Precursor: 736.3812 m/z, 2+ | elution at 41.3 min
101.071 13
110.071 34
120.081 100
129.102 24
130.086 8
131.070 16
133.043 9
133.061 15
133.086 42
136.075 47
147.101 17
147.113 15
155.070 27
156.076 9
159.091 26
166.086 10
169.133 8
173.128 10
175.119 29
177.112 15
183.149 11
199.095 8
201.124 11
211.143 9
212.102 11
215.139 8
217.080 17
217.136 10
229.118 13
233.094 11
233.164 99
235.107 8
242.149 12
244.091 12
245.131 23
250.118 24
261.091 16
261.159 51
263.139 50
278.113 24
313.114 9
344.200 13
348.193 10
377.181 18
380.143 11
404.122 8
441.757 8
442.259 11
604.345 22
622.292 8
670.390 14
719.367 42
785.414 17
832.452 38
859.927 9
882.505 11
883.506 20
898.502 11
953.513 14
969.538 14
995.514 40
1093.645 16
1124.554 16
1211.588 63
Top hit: LFSEYLDNTTIR
Posterior probability: 0.90
Bonds covered: 7 of 11 | Neutral mass: 1470.748 Da | Residues the ladder does not order: L1-F2, N8-I11
Peak identities:
175.119	y1
604.345	y5
719.367	y6
832.452	y7
995.514	y8
1124.554	y9
1211.588	y10
261.159	b2
348.193	b3
233.164	a2
201.124	internal-LD-CO
215.139	internal-TI
217.080	internal-SE
229.118	internal-LD
235.107	internal-FS
380.143	internal-SEY
120.081	imm F
136.075	imm Y

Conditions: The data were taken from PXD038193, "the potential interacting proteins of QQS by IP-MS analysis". Origin (species): Arabidopsis thaliana. The study looks for proteins that interact with QQS in Arabidopsis anthers at flower stages 12-15. Anthers from plants overexpressing tagged QQS (35S:QQS-Flag or 35S:QQS-GFP) and from wild type were immunoprecipitated with anti-FLAG or anti-GFP and analysed by MS. Wild type serves as the background control for each tag. Conditions of this sample: material: anthers; time: flower stage 12-15; genotype: wild type; extract: anti-FLAG immunoprecipitation. Proteins were digested with trypsin. Fragment spectra were generated by HCD and measured on LTQ.